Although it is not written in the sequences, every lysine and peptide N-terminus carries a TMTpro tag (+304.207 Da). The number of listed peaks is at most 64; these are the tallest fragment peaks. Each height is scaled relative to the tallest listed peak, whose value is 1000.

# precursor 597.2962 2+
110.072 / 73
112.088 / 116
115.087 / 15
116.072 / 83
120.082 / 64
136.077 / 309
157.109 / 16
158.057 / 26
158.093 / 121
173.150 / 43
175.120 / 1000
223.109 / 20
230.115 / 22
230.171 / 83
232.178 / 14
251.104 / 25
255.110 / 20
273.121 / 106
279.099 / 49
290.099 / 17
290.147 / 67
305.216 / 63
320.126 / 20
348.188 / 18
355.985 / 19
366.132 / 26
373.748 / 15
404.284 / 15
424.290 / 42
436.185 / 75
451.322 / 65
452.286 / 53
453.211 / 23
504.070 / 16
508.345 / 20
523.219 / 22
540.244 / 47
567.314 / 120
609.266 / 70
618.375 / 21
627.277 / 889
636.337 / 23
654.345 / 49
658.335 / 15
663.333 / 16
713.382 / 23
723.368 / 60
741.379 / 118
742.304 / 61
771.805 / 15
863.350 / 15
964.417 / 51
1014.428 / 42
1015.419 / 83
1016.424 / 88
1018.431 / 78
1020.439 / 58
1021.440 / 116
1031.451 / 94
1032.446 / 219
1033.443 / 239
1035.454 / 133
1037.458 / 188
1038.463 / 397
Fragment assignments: [(175.120, "y1 +R"), (290.147, "y2 +D"), (453.211, "y3 +Y"), (540.244, "y4 +S"), (627.277, "y5 +S"), (742.304, "y6 +D"), (452.286, "b1 +F"), (567.314, "b2 +D"), (654.345, "b3 +S"), (741.379, "b4 +S"), (157.109, "y1-H2O"), (158.093, "y1-NH3"), (273.121, "y2-NH3"), (436.185, "y3-NH3"), (523.219, "y4-NH3"), (609.266, "y5-H2O"), (636.337, "b3-H2O"), (723.368, "b4-H2O"), (424.290, "a1"), (713.382, "a4"), (223.109, "int SY-CO"), (251.104, "int SY"), (279.099, "int YD"), (290.099, "int DSS"), (366.132, "int SYD"), (112.088, "immonium R-NH3"), (120.082, "immonium F"), (136.077, "immonium Y"), (305.216, "tag ion")]
Possible identities:
#1 FDSSYDR [secure]
Precursor error: +7.8 ppm
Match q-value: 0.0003
Observed mass: 1192.578 Da
Residues the ladder does not order: none

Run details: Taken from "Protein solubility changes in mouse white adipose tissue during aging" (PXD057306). organism=Mus musculus. Sample details: run type: fraction series; material: white adipose tissue; fraction: basic pH reverse phase fraction 19. enzyme=trypsin. Fragment spectra were generated by HCD and measured on Q Exactive HF.